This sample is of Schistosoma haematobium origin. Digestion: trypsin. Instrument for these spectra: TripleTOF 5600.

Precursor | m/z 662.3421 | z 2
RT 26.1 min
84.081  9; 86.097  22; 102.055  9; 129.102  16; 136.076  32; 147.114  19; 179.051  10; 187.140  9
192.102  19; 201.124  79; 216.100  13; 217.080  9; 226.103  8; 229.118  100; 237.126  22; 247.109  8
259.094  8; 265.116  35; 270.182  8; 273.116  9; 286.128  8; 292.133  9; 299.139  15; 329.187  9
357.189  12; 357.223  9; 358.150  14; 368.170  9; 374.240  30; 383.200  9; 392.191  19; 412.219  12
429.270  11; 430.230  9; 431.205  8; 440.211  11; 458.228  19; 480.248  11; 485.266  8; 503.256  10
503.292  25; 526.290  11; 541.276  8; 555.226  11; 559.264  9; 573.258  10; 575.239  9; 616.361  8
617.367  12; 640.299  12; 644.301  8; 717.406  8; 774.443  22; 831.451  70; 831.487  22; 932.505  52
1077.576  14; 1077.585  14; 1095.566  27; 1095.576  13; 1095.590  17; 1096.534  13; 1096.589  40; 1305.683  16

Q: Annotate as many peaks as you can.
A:
- y1, 147.114
- y3, 374.240
- y4, 503.292
- y5, 616.361
- y6, 717.406
- y7, 774.443
- y8, 831.451
- y9, 932.505
- y10, 1095.566
- b2, 229.118
- b3, 392.191
- y1-H2O, 129.102
- y3-NH3, 357.223
- y4-H2O, 485.266
- y9-NH3++, 458.228
- y10-H2O, 1077.576
- a2, 201.124
- int(TGG), 216.100
- int(YT-CO), 237.126
- int(YT-H2O), 247.109
- int(YT), 265.116
- int(GGTL), 329.187
- immonium K-NH3, 84.081
- immonium L/I, 86.097
- immonium E, 102.055
- immonium Y, 136.076

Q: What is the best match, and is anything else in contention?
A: VEYTGGTLENLK, probability 99%

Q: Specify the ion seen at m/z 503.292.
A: At m/z 503.292 the ion is y4, which denotes the last 4 residues (ENLK), charge 1+.